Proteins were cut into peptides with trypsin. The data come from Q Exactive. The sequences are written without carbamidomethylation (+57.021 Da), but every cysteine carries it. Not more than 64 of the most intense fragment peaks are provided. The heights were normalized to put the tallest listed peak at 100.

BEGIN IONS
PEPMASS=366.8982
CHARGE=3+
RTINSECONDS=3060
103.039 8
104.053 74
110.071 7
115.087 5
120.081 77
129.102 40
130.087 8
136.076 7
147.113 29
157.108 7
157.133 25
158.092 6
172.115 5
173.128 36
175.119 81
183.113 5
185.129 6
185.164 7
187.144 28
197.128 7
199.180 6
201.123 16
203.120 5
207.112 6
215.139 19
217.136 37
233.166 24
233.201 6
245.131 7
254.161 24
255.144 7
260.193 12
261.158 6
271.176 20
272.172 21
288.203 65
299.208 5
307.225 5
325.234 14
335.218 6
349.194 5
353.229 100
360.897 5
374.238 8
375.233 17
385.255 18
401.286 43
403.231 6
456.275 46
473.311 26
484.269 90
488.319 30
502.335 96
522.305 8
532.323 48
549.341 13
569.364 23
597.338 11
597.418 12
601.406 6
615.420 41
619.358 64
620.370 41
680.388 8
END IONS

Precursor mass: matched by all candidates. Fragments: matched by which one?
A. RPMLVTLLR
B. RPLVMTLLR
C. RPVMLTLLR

Option: C; peptide: RPVMLTLLR.

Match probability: 99%
Marked peaks: b3 = 353.229 | y4 = 502.335 | b4 = 484.269 | y1 = 175.119 | immonium M = 104.053 | y2 = 288.203 | a4 = 456.275 | y3 = 401.286 | y5 = 615.420 | internal-ML-CO = 217.136 | internal-LT-CO = 187.144 | b2 = 254.161 | y2-NH3 = 271.176 | internal-LT = 215.139 | a3 = 325.234 | b6-H2O = 680.388 | internal-PV = 197.128 | y1-H2O = 157.108 | internal-ML = 245.131 | b3-H2O = 335.218 | y1-NH3 = 158.092 | precursor-H2O(3+) = 360.897 | y5-H2O(2+) = 299.208